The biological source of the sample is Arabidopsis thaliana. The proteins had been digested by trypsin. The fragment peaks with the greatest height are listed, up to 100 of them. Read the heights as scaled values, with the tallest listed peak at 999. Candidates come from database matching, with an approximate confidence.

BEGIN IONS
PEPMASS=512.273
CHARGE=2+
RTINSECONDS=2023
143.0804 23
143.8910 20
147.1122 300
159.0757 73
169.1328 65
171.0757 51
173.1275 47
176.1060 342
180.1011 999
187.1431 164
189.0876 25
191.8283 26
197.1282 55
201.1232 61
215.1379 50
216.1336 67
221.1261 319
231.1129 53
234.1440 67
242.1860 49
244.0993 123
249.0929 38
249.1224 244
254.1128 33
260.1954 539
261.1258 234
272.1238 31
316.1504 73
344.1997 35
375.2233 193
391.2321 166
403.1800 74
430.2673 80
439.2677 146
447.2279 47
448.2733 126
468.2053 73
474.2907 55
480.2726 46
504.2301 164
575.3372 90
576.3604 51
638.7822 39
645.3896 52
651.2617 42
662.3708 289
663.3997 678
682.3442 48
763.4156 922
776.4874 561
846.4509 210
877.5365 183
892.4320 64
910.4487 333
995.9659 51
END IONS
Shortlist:
1. IM[Oxidation]TSTVDIK - firm, 99%
PTMs: oxidation on M2
Chemical formula: C43H78N10O16S
Monoisotopic mass: 1022.5318 Da
Explained intensity: 39%
Order not shown by the fragments: none
Ions assigned: y1 147.1122, y2 260.1954, y3 375.2233, y4 474.2907, y5 575.3372, y6 662.3708, y7 763.4156, y8 910.4487, b2 261.1258, y2-H2O 242.1860, y8-CH4SO 846.4509, b2-CH4SO 197.1282, precursor-CH4SO^2 480.2726, int TVD 316.1504, int STVD 403.1800